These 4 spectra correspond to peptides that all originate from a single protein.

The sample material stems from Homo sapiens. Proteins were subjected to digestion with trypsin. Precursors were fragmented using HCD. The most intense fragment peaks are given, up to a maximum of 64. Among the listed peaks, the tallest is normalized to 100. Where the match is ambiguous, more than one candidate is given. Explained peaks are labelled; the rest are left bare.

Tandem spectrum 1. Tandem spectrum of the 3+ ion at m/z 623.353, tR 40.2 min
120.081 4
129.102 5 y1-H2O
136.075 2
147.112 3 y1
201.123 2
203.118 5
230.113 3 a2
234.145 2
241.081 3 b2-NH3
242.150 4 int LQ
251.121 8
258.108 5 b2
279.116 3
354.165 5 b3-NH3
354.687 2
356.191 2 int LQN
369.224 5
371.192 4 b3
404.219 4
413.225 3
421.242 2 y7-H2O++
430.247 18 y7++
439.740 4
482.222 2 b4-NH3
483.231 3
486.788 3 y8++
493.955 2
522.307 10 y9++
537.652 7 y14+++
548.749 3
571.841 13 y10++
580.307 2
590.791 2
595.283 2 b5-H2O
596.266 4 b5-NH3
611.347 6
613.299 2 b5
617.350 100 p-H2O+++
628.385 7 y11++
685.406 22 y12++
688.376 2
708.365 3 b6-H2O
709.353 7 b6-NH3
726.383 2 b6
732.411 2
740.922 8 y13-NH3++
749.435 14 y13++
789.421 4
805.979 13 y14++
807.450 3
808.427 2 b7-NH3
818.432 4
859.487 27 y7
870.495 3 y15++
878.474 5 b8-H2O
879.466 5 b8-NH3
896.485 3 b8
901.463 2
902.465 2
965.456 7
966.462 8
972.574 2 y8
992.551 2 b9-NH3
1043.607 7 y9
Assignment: QELQNLVAIPEKEKTK
Probability correct: 0.99

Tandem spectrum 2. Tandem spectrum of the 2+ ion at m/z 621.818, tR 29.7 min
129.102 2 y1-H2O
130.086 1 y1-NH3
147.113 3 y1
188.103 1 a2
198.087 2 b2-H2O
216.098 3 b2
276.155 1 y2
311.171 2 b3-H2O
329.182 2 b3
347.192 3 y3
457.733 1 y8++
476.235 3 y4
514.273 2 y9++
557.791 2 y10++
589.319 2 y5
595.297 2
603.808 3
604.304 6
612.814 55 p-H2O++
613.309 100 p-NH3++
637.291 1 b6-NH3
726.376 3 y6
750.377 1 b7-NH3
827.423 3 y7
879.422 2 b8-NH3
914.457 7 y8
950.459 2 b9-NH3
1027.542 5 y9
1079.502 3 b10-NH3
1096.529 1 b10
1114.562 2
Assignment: QSLSTHLEAEK
Probability correct: 0.99

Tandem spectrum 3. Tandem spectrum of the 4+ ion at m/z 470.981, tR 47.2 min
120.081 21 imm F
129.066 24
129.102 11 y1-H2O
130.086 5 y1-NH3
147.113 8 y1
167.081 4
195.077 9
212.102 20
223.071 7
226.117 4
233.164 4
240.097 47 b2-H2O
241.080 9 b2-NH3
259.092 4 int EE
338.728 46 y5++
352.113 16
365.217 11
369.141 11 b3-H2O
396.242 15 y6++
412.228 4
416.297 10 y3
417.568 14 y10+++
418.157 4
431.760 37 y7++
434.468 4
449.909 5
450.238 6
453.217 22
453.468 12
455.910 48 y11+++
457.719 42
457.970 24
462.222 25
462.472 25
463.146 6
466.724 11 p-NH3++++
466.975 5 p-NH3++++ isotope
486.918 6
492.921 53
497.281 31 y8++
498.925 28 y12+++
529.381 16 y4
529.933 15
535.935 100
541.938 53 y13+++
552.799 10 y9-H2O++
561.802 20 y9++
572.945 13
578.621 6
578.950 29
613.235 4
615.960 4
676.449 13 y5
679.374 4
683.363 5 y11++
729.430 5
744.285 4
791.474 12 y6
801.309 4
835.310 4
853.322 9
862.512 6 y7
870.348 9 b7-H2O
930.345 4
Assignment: EQEEDKEMADFLRIK
Probability correct: 0.99

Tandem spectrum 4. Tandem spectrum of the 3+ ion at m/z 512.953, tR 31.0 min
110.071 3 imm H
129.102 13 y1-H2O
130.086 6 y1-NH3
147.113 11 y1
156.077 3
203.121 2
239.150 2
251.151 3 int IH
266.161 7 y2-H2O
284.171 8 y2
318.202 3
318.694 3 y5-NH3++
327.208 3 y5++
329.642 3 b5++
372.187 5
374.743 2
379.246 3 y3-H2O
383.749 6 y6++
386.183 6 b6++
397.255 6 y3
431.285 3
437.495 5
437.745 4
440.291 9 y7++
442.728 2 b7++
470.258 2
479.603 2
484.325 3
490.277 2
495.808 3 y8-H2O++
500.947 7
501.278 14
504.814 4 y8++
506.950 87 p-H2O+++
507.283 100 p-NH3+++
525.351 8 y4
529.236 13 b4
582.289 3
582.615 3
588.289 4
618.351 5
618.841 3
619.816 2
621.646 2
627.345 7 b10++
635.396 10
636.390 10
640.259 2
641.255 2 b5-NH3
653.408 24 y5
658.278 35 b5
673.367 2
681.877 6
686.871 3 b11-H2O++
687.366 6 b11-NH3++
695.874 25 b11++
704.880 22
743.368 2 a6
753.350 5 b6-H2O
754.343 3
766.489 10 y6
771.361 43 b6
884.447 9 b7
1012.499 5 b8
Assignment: QREDELIQKIHK
Probability correct: 0.99

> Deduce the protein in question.
bMERB domain-containing protein 1 (BMERB1, Q96MC5).

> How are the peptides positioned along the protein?
QSLSTHLEAEK (5-15), QELQNLVAIPEKEKTK (92-107), QREDELIQKIHK (111-122), EQEEDKEMADFLRIK (141-155).

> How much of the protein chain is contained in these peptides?
54 of 204 residues, which is 26%.